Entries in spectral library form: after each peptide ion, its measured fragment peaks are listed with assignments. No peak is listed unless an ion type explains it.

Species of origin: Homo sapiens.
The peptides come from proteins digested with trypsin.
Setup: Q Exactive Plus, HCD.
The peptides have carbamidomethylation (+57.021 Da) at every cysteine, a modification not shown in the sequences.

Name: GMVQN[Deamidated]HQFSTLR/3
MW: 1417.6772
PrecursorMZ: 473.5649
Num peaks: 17
110.071 31 imm H
120.081 17 imm F
161.074 81 a2+
175.119 29 y1+
189.070 40 b2+
444.739 24 y7++
476.285 28 y4+
502.253 33 y8++
557.276 53 y9-H2O++
557.771 74 y9-NH3++
566.279 27 y9++
607.305 11 y10-NH3++
615.815 100 y10++
623.356 49 y5+
751.408 41 y6+
888.468 19 y7+
1003.499 24 y8+
Certainty: confident, 99%